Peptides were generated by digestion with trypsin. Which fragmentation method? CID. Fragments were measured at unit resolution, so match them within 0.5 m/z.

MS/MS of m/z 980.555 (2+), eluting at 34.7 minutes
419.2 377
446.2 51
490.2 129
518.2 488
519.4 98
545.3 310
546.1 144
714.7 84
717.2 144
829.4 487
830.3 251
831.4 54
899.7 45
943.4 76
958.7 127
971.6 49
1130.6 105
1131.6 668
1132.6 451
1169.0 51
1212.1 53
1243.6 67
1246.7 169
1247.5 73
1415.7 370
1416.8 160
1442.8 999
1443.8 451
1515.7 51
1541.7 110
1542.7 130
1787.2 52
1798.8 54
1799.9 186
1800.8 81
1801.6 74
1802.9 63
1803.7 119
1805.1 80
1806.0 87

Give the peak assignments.
446.2 [y4] | 545.3 [y5] | 717.2 [y7] | 943.4 [y9] | 1131.6 [y11] | 1246.7 [y12] | 1442.8 [y14] | 1541.7 [y15] | 419.2 [b1] | 518.2 [b2] | 714.7 [b4] | 829.4 [b5] | 1130.6 [b8] | 1243.6 [b9] | 1415.7 [b11] | 490.2 [a2] | 971.6 [p-H2O^2] | 519.4 [b2+i] | 1132.6 [y11+i] | 1416.8 [b11+i] | 1443.8 [y14+i] | 1542.7 [y15+i]

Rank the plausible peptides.
(itraq8)-NVPVDSTILGDVALSR (0.99)

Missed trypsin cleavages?
Zero.

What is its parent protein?
Glutamate synthase [NADH] (GLT1, Q12680), residues 166 to 181.